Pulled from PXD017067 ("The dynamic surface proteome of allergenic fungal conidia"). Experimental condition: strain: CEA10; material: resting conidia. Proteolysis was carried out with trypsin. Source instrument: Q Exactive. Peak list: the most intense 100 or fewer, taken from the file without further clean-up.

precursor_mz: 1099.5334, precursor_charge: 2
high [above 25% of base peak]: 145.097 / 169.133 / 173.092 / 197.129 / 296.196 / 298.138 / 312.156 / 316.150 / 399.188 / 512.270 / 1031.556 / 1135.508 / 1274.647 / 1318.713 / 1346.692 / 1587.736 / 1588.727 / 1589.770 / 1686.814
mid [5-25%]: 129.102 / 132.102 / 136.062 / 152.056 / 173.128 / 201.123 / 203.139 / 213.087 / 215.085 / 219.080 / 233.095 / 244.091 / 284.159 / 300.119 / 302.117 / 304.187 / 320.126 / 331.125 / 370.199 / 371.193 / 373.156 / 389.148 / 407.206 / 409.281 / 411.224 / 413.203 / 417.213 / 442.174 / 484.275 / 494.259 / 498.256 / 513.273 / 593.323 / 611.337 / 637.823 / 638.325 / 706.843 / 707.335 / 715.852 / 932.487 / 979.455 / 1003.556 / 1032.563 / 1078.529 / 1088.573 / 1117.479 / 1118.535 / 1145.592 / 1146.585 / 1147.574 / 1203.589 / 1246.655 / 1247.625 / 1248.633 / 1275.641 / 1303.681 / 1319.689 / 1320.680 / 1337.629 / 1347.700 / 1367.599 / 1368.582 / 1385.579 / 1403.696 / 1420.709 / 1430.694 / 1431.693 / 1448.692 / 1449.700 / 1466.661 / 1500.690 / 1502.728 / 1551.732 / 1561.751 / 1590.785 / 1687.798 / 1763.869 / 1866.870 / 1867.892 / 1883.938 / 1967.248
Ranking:
1) ISDPVVSYRETVGGESSMTAL (confidence 0.99)
Formula: C93H152N24O35S
Monoisotopic mass: 2197.0573 Da
Precursor mass error: -2.3 ppm
Share of listed intensity explained: 42%
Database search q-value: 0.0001
Protein match: Elongation factor 2 (AFUA_2G13530, Q4X0G7)
Residues: 552-572
Measured neutral mass: 2197.052 Da
Termini: one end was not made by the enzyme
Marked peaks:
132.102: y1
173.128: a2
201.123: b2
203.139: y2
244.091: int GGE
296.196: int PVV
298.138: b3-H2O
300.119: int SDP
302.117: int SMT-H2O
304.187: y3
312.156: int DPV
316.150: b3
320.126: int SMT
331.125: int GGES
399.188: int SDPV
407.206: int SYR
411.224: int DPVV
413.203: b4
417.213: y4-H2O
484.275: a5
494.259: b5-H2O
512.270: b5
513.273: b5 M+1
593.323: b6-H2O
611.337: b6
1146.585: b10
1247.625: b11
1248.633: b11 M+1
1337.629: y13
1346.692: b12
1347.700: b12 M+1
1403.696: b13
1500.690: y14
1587.736: y15
1588.727: y15 M+1
1589.770: b15
1590.785: b15 M+1
1686.814: y16
1763.869: b17